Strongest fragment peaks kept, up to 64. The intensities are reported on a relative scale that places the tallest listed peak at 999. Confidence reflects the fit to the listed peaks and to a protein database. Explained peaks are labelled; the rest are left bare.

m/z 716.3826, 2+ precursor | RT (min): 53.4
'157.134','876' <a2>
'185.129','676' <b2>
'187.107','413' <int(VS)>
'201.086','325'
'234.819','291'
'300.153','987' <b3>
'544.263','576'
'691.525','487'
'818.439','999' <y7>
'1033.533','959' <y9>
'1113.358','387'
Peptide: AIDVSQPTLNAFR (fairly high)
Modifications: none
Calculated mass: 1430.7518 Da
Backbone bonds with an ion: 4 of 12
Order not fixed by the main ion series: A1-I2, S5-Q6, P7-R13

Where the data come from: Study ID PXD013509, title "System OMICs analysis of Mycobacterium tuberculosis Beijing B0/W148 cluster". Taxon: Mycobacterium tuberculosis. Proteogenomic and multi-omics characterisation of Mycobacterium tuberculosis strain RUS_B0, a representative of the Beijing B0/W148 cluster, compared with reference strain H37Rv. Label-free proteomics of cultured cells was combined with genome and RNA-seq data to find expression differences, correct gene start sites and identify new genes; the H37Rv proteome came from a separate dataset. Digestion was done with trypsin. Acquired on Q Exactive.